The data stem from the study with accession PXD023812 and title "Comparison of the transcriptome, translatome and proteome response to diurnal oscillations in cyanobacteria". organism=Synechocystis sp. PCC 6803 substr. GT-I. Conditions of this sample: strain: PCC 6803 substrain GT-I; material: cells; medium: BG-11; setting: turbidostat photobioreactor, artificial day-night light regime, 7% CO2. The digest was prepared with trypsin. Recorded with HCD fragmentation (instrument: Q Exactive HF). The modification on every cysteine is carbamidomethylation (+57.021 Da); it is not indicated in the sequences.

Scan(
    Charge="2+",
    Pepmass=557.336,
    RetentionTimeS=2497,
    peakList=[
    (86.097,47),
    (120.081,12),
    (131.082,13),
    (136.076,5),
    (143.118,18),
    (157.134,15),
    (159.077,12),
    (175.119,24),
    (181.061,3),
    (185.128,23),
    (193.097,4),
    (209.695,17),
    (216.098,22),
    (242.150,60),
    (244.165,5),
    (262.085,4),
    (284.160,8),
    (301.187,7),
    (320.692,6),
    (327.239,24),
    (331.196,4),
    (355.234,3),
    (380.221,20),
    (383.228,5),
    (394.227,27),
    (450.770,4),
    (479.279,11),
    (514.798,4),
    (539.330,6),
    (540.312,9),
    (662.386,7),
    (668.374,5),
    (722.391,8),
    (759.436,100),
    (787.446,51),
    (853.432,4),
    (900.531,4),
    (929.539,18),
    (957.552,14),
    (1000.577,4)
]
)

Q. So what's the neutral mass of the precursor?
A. Neutral mass = 2 × (m/z − 1.00728) = 1112.657 Da.

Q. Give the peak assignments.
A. y7+ 759.436; b3+ 242.150; imm(L/I) 86.097; a4+ 327.239; y1+ 175.119; b2+ 185.128; y7++ 380.221; y9+ 929.539; a2+ 157.134; y6+ 662.386; y10+ 1000.577; b4+ 355.234

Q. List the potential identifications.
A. LAGLPSSVITR
Confidence: confident, 99%